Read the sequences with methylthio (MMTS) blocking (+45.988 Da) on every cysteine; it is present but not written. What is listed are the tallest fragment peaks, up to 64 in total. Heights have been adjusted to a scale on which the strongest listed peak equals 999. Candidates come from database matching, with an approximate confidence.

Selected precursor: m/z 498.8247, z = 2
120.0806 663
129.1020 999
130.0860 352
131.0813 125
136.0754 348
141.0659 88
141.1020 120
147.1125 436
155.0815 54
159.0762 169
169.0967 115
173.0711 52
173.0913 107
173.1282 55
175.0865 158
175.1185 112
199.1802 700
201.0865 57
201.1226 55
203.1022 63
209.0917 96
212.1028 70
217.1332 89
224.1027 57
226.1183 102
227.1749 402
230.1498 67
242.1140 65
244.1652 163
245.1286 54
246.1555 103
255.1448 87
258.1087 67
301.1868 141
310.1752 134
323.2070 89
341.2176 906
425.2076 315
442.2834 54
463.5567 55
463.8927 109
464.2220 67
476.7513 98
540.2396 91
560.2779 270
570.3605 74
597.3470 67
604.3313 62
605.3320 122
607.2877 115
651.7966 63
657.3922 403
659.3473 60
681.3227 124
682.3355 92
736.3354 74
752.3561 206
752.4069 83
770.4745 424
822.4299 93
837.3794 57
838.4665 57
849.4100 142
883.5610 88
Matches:
#1 ILISTKPPK | 99%
Chemical formula: C47H85N11O12
Monoisotopic mass: 995.6379 Da
Share of listed intensity explained: 46%
Backbone bonds with an ion: 7 of 8
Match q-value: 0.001
Residues whose order the peaks leave open: T5-K6
Peak labels:
- 129.1020: y1-H2O+
- 341.2176: y3+
- 199.1802: a2+
- 147.1125: y1+
- 770.4745: y7+
- 657.3922: y6+
- 227.1749: b2+
- 130.0860: y1-NH3+
- 244.1652: y2+
- 323.2070: y3-H2O+
- 883.5610: y8+
- 570.3605: y5+
- 442.2834: y8++

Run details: The origin of the sample is Marchantia polymorpha. The proteins had been digested by trypsin. Peptides were fragmented with HCD and the spectra were recorded on Orbitrap Exploris 480.